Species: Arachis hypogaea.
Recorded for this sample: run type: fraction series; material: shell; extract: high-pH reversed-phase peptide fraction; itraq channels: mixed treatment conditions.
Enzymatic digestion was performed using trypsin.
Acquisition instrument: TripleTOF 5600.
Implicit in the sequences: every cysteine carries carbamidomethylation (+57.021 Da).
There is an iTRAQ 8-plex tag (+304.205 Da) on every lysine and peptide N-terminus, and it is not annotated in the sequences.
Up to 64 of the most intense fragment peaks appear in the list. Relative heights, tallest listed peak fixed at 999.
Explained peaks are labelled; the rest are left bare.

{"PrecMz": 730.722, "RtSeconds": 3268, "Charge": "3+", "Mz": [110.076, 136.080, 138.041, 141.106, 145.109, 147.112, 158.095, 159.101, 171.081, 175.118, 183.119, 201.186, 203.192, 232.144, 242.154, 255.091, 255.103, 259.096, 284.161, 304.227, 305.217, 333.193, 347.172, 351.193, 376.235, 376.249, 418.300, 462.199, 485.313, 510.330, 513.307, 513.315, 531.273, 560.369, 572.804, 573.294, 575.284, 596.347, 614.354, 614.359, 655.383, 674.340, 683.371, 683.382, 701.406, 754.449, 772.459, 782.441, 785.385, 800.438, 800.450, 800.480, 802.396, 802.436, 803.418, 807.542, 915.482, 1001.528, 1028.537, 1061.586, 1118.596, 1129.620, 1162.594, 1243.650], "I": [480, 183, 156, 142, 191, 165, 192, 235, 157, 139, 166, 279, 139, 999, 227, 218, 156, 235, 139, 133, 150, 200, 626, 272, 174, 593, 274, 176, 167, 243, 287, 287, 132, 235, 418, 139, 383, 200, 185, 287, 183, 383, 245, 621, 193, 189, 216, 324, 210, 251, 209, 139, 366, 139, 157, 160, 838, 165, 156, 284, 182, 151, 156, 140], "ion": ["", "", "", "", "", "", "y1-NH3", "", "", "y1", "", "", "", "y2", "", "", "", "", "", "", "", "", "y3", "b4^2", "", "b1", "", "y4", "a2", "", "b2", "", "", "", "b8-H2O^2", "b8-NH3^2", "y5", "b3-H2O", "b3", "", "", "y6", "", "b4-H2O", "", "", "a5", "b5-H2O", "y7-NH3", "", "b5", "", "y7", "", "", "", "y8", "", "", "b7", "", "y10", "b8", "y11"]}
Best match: AHTSVFNTLLQVLDDGR (prob. 99%)
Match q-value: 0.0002 | Neutral mass: 2189.144 Da | Order not shown by the fragments: none